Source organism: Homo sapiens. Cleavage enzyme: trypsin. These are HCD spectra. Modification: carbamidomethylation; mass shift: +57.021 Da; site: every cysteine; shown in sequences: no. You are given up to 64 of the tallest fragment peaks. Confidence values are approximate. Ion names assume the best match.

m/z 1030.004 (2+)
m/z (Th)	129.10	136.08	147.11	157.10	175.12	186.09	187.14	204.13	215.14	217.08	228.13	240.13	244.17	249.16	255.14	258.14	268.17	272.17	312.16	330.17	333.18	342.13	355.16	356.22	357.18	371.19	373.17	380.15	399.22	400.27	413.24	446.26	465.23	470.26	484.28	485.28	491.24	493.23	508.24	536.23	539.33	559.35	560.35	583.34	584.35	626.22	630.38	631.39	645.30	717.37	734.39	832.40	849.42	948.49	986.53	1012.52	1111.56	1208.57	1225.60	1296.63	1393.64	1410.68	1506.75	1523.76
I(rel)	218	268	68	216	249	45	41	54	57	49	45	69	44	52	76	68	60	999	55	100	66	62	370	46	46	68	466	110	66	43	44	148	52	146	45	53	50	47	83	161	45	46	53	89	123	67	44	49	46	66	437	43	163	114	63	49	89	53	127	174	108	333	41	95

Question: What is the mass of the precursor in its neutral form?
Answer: 2057.993 Da, found by subtracting 1.00728 from the m/z and multiplying the difference by 2.

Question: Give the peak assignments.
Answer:
147.11: y1 +K
244.17: y2 +P
400.27: y3 +R
734.39: y6 +GYN
849.42: y7 +D
948.49: y8 +V
1111.56: y9 +Y
1225.60: y10 +N
1296.63: y11 +A
1410.68: y12 +N
1523.76: y13 +I
157.10: b1 +[+43.0058]-L
258.14: b2 +T
373.17: b3 +D
536.23: b4 +Y
717.37: y6-17
832.40: y7-17
1208.57: y10-17
1393.64: y12-17
240.13: b2-18
355.16: b3-18
129.10: a1
508.24: a4
186.09: NA internal
217.08: TD internal
228.13: IN internal
380.15: TDY internal
491.24: GYNR internal
493.23: TDYI internal
136.08: Y immonium

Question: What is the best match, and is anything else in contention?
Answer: [+43.0058]-LTDYINANYVDGYNRPK (near certain, 99%)

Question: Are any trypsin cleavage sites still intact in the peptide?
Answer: None.